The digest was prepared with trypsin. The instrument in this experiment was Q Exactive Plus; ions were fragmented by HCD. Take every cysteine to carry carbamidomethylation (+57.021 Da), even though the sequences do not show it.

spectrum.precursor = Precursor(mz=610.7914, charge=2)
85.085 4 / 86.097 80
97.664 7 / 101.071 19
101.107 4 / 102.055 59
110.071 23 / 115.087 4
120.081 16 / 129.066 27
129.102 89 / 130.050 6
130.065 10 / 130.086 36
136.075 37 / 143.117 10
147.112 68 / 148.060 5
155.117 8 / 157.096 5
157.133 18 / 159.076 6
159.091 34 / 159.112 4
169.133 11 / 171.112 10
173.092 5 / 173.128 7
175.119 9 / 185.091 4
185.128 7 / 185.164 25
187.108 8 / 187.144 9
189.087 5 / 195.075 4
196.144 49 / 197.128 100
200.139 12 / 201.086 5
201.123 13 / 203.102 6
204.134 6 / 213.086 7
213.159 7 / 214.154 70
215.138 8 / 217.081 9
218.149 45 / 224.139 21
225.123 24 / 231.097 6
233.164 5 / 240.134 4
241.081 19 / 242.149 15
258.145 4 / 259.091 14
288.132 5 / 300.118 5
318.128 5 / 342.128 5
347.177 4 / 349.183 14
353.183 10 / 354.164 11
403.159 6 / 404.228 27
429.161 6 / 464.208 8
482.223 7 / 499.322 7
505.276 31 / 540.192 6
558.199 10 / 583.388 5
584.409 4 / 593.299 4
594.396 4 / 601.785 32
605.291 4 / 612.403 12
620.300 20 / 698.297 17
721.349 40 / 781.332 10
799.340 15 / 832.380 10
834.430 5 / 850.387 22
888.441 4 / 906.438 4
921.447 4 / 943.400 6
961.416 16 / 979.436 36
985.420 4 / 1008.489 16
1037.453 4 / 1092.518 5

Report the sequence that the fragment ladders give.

The precursor has m/z 610.7914 and charge 2+, which gives a neutral mass of 1219.568 Da.

From the C-terminus, the y series, with water plus one proton (19.018) as its origin:
y1 147.112: +128.094 = K
y2 218.149: +71.037 = A
y3 404.228: +186.079 = W
y4 505.276: +101.048 = T
y5 620.300: +115.024 = D
y6 721.349: +101.049 = T
y7 850.387: +129.038 = E
y8 979.436: +129.049 = E
y9 1092.518: +113.082 = L/I
What is left from the last y ion to MH+: 128.06 = Q

The peptide assignment is QIEETDTWAK, for which the calculated mass is 1219.572 Da. Telling L from I takes more than these masses.

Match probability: 0.99
Annotation:
y1-H2O 129.102
Imm-L/I 86.097
a2 214.154
y1 147.112
Imm-E 102.055
y2 218.149
y6 721.349
y1-NH3 130.086
y8 979.436
Imm-W 159.091
precursor-H2O^2+ 601.785
y4 505.276
y3 404.228
b2-NH3 225.123
y7 850.387
b2-H2O 224.139
y5 620.300
EE-H2O internal 241.081
a1 101.071
b6-H2O 698.297
y8-H2O 961.416
b7-H2O 799.340
b2 242.149
EE internal 259.091
y2-NH3 201.123
y2-H2O 200.139
b3-NH3 354.164
b3-H2O 353.183
y7-H2O 832.380
TD internal 217.081
b4-H2O 482.223
ET-H2O internal 213.086
ET-CO internal 203.102
DTW internal 403.159
ET internal 231.097
TW internal 288.132
TDT internal 318.128
y9 1092.518
TD-CO internal 189.087
TDT-H2O internal 300.118
b8-H2O 985.420
Imm-K 101.107